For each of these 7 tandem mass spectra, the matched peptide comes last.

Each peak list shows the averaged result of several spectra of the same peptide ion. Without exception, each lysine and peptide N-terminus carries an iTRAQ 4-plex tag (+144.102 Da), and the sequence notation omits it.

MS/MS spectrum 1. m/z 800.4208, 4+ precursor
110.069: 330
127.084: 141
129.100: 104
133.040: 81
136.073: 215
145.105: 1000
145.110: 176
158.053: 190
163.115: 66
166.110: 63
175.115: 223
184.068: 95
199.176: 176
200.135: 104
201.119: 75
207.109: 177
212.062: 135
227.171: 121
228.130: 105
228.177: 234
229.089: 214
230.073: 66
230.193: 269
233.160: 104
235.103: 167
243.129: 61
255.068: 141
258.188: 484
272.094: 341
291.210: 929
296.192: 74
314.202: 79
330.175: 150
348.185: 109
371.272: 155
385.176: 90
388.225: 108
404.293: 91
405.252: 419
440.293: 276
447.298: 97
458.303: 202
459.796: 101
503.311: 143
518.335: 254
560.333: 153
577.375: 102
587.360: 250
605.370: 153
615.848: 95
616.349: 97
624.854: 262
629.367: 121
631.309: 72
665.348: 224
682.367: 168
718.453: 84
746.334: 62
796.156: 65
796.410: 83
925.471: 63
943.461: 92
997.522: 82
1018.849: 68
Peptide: LLSFIEENDKNEDDENSKQLNK [confident, 99%]
Molecular formula: C126[13C]12H224N34[15N]4O48 | Backbone bonds with an ion: 14 of 21
Peak labels: 145.105 = whole tag; 200.135 = int. LN-CO; 201.119 = int. LS; 207.109 = int. SF-CO; 228.130 = int. LN; 230.073 = int. ND; 230.193 = a1; 235.103 = int. SF; 243.129 = int. IE; 258.188 = b1; 291.210 = y1; 330.175 = int. LSF-H2O; 348.185 = int. LSF; 371.272 = b2; 388.225 = y2-NH3; 405.252 = y2; 440.293 = b3-H2O; 458.303 = b3; 459.796 = y5²⁺; 503.311 = y6²⁺; 518.335 = y3; 560.333 = y7²⁺; 577.375 = a4; 587.360 = b4-H2O; 605.370 = b4; 615.848 = y8-H2O²⁺; 616.349 = y8-H2O²⁺ M+1; 624.854 = y8²⁺; 629.367 = y4-NH3; 631.309 = int. ENDK; 665.348 = y13³⁺; 682.367 = y9²⁺; 718.453 = b5; 796.156 = precursor-NH3⁴⁺; 796.410 = precursor-NH3⁴⁺ M+1; 943.461 = y20³⁺; 997.522 = y13²⁺

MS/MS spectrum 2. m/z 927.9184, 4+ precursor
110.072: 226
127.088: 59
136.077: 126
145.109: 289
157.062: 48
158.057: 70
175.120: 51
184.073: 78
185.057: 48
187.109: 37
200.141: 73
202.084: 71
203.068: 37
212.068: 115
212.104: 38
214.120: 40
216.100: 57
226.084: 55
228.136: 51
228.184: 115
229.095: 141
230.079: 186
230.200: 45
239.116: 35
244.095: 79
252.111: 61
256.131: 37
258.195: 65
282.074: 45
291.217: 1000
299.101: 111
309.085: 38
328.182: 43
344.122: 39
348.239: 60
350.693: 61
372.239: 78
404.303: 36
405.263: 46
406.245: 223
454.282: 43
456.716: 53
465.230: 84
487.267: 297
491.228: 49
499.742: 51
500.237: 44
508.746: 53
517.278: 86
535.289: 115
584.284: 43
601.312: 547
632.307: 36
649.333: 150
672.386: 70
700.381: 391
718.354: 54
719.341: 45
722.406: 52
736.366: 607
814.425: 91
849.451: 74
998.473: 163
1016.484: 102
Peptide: INDNVNDSVSSSMNNNTHNSLDDNNISNEDK [fairly confident, 90%]
Molecular formula: C140[13C]6H234N46[15N]2O63S | Backbone bonds with an ion: 13 of 30
Peak labels: 110.072 = imm. H; 145.109 = whole tag; 184.073 = int. NS-H2O; 185.057 = int. DS-H2O; 187.109 = int. SV; 200.141 = int. NI-CO; 202.084 = int. NS; 203.068 = int. DS; 214.120 = int. NV; 216.100 = int. NT; 226.084 = int. NE-H2O; 228.136 = int. NI; 229.095 = int. NN; 230.079 = int. ND; 230.200 = a1; 239.116 = int. TH; 244.095 = int. NE; 252.111 = int. HN; 258.195 = b1; 291.217 = y1; 344.122 = int. NDN; 372.239 = b2; 406.245 = y2; 487.267 = b3; 517.278 = y3-H2O; 535.289 = y3; 584.284 = b4-NH3; 601.312 = b4; 632.307 = y4-NH3; 649.333 = y4; 672.386 = a5; 700.381 = b5; 718.354 = y5-H2O; 719.341 = y5-NH3; 736.366 = y5; 814.425 = b6; 849.451 = y6; 998.473 = b8-H2O; 1016.484 = b8

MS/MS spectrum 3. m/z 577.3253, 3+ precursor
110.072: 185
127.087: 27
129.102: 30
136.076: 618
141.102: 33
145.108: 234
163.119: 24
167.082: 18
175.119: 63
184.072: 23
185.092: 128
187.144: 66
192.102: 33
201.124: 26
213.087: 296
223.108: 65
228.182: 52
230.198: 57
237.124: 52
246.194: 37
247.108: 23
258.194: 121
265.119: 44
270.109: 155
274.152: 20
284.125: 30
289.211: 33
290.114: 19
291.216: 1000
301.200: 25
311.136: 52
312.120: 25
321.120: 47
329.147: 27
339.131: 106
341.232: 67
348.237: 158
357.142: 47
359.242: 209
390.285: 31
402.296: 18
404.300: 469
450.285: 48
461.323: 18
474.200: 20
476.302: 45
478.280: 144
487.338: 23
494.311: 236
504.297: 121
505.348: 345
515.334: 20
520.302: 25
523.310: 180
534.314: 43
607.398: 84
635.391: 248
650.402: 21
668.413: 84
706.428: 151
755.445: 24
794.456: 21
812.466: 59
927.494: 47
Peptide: LTYIAPDGSYTLK [confident, 99%]
Molecular formula: C75[13C]6H128N16[15N]2O23 | Backbone bonds with an ion: 11 of 12 | Protein's organism: Plasmodium falciparum
Peak labels: 136.076 = imm. Y; 145.108 = whole tag; 185.092 = int. PD-CO; 213.087 = int. PD; 230.198 = a1; 237.124 = int. TY-CO; 247.108 = int. TY-H2O; 258.194 = b1; 265.119 = int. TY; 270.109 = int. PDG; 284.125 = int. APD; 291.216 = y1; 341.232 = b2-H2O; 357.142 = int. PDGS; 359.242 = b2; 404.300 = y2; 487.338 = y3-H2O; 494.311 = a3; 504.297 = b3-H2O; 505.348 = y3; 607.398 = a4; 635.391 = b4; 650.402 = y4-H2O; 668.413 = y4; 706.428 = b5; 755.445 = y5; 794.456 = y6-H2O; 812.466 = y6; 927.494 = y7

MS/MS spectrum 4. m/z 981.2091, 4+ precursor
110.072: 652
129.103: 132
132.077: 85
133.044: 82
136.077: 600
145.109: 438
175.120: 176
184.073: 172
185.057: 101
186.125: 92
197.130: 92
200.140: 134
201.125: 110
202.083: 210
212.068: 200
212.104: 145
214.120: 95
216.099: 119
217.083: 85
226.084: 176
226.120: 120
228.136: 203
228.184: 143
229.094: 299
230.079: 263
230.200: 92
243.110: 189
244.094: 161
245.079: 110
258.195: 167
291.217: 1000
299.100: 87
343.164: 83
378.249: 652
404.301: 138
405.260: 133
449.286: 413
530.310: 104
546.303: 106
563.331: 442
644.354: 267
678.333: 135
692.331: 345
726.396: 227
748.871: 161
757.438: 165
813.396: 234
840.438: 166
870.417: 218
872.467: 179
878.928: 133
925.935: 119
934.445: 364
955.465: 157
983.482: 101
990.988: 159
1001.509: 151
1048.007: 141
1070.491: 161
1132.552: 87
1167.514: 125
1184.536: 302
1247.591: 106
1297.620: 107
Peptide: INGTNIDEMNHIENQLNSSNNQLNDDNYNASK [confident, 99%]
Molecular formula: C154[13C]6H253N49[15N]2O62S | Backbone bonds with an ion: 24 of 31
Peak labels: 110.072 = imm. H; 136.077 = imm. Y; 145.109 = whole tag; 184.073 = int. NS-H2O; 200.140 = int. NI-CO; 202.083 = int. NS; 216.099 = int. TN; 217.083 = int. DE-CO; 226.084 = int. EN-H2O; 228.136 = int. NI; 229.094 = int. NN; 230.079 = int. ND; 230.200 = a1; 243.110 = int. NQ; 244.094 = int. EN; 245.079 = int. DE; 258.195 = b1; 291.217 = y1; 343.164 = int. NID; 378.249 = y2; 449.286 = y3; 530.310 = b4; 546.303 = y4-NH3; 563.331 = y4; 644.354 = b5; 692.331 = b11²⁺; 726.396 = y5; 748.871 = b12²⁺; 757.438 = b6; 813.396 = b13²⁺; 840.438 = y6; 870.417 = b14²⁺; 872.467 = b7; 925.935 = b15-NH3²⁺; 934.445 = b15²⁺; 955.465 = y7; 990.988 = b16²⁺; 1001.509 = b8; 1048.007 = b17²⁺; 1070.491 = y8; 1132.552 = b9; 1167.514 = y9-NH3; 1184.536 = y9; 1297.620 = y10

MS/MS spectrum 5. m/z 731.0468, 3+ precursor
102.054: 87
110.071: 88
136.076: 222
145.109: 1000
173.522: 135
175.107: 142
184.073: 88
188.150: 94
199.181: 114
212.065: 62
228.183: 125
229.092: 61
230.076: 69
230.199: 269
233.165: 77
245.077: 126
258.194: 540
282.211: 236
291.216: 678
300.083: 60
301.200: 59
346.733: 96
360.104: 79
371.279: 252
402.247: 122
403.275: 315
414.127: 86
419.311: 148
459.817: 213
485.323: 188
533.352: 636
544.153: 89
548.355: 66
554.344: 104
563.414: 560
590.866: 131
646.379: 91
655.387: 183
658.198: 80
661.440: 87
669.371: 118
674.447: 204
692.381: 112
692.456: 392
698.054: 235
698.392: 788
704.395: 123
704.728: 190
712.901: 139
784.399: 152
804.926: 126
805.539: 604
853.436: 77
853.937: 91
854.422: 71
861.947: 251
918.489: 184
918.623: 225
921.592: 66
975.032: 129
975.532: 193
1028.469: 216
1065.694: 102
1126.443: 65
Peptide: IINS(ph)DDEDFLLEKK [confident, 99%]
Molecular formula: C86[13C]9H156N20[15N]3O33P | Backbone bonds with an ion: 12 of 13
Peak labels: 102.054 = imm. E; 145.109 = whole tag; 230.199 = a1; 245.077 = int. DE; 258.194 = b1; 282.211 = y2²⁺; 291.216 = y1; 346.733 = y3²⁺; 360.104 = int. DDE; 371.279 = b2; 402.247 = int. EK; 403.275 = y4²⁺; 459.817 = y5²⁺; 485.323 = b3; 533.352 = y6²⁺; 554.344 = b4-H3PO4; 563.414 = y2; 590.866 = y7²⁺; 646.379 = y8-H2O²⁺; 655.387 = y8²⁺; 669.371 = b5-H3PO4; 674.447 = y3-H2O; 692.456 = y3; 698.392 = precursor-H3PO4³⁺; 712.901 = y9²⁺; 784.399 = b6-H3PO4; 804.926 = y11-H3PO4²⁺; 805.539 = y4; 861.947 = y12-H3PO4²⁺; 918.489 = y13-H3PO4²⁺; 918.623 = y5; 1028.469 = b8-H3PO4; 1065.694 = y6; 1126.443 = b8

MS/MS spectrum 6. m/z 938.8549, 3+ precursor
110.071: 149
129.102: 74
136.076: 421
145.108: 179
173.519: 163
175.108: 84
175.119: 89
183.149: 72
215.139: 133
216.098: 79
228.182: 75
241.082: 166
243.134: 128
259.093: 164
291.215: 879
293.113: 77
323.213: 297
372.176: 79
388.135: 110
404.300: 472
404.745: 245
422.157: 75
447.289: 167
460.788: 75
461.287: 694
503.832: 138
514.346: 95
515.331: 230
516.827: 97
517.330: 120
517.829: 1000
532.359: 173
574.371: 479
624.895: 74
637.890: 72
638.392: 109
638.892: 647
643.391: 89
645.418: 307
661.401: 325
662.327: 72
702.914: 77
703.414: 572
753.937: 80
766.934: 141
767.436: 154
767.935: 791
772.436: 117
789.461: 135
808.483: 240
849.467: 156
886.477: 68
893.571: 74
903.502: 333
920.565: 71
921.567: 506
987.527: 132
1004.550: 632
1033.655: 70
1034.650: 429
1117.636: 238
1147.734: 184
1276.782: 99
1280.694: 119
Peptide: IKDYLLLEEEYITNQEQIK [confident, 99%]
Molecular formula: C120[13C]9H208N27[15N]3O39 | Backbone bonds with an ion: 16 of 18
Peak labels: 136.076 = imm. Y; 145.108 = whole tag; 215.139 = int. IT; 216.098 = int. TN; 241.082 = int. EE-H2O; 243.134 = int. LE; 259.093 = int. EE; 291.215 = y1; 293.113 = int. EY; 323.213 = b3²⁺; 372.176 = int. LEE; 388.135 = int. EEE; 404.300 = y2; 404.745 = b4²⁺; 422.157 = int. EEY; 461.287 = b5²⁺; 514.346 = y3-H2O; 515.331 = y3-NH3; 517.829 = b6²⁺; 532.359 = y3; 574.371 = b7²⁺; 638.892 = b8²⁺; 643.391 = y4-H2O; 645.418 = b3; 661.401 = y4; 703.414 = b9²⁺; 767.935 = b10²⁺; 772.436 = y5-NH3; 789.461 = y5; 808.483 = b4; 849.467 = b11²⁺; 886.477 = y6-NH3; 893.571 = a5; 903.502 = y6; 921.567 = b5; 987.527 = y7-NH3; 1004.550 = y7; 1034.650 = b6; 1117.636 = y8; 1147.734 = b7; 1276.782 = b8; 1280.694 = y9

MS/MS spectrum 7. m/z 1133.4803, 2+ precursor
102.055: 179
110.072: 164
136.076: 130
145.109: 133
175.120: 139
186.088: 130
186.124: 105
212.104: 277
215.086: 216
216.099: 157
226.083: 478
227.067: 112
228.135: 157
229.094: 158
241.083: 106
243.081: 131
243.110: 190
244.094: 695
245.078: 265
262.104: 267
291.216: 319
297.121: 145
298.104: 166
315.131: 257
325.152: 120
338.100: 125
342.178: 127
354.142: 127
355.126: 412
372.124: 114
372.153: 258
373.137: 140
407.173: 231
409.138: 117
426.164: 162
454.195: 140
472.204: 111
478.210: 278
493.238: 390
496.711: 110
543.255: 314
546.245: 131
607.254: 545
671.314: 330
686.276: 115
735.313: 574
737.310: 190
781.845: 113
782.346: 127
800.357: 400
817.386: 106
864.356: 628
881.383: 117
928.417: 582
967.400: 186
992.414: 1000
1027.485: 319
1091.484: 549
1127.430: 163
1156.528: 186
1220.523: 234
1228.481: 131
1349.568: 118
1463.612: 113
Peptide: M(ox)DAEQEQVEENVQNEANE [confident, 99%]
Molecular formula: C86[13C]3H140N25[15N]O41S | Backbone bonds with an ion: 11 of 17
Peak labels: 102.055 = imm. E; 145.109 = whole tag; 244.094 = y2-H2O; 245.078 = y2-NH3; 262.104 = y2; 315.131 = y3-H2O; 342.178 = int. NVQ; 354.142 = int. QNE-H2O; 355.126 = int. EEN-H2O; 372.153 = int. QNE; 373.137 = int. EEN; 407.173 = b2; 472.204 = int. VEEN; 478.210 = b3; 543.255 = b4-CH4SO; 607.254 = b4; 671.314 = b5-CH4SO; 686.276 = y6-H2O; 735.313 = b5; 800.357 = b6-CH4SO; 864.356 = b6; 928.417 = b7-CH4SO; 992.414 = b7; 1027.485 = b8-CH4SO; 1091.484 = b8; 1156.528 = b9-CH4SO; 1220.523 = b9; 1349.568 = b10; 1463.612 = b11

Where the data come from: Sample from Plasmodium falciparum. Fragmentation used: HCD.